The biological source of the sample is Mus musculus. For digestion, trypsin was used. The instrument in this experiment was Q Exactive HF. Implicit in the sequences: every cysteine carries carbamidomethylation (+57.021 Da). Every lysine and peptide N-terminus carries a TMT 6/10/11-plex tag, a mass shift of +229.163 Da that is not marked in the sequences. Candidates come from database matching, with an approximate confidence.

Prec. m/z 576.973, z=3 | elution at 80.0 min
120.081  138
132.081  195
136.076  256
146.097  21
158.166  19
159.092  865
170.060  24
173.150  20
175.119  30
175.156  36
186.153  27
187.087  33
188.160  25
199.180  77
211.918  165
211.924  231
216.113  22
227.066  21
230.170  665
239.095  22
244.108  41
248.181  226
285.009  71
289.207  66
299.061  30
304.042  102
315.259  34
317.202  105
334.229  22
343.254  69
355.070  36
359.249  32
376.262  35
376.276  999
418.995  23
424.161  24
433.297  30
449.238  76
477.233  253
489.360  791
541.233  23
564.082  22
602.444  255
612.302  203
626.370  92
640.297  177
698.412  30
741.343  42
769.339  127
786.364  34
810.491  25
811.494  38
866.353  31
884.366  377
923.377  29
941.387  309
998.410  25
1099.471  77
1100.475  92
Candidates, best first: {"SCYEDGWLIK": "high, 99%"}
Chemical formula: C73[13C]8H123N15[15N]2O22S | Calculated monoisotopic mass: 1727.8958 Da | Bond coverage: 9 of 9 | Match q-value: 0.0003 | Taxon: Mus musculus
What each peak is: 376.28 y1, 489.36 y2, 602.44 y3, 317.20 b1, 477.23 b2, 640.30 b3, 769.34 b4, 884.37 b5, 941.39 b6, 359.25 y1-NH3, 866.35 b5-H2O, 923.38 b6-H2O, 289.21 a1, 449.24 a2, 612.30 a3, 741.34 a4, 216.11 GW-CO internal, 244.11 GW internal, 136.08 imm. Y, 159.09 imm. W, 230.17 cleaved tag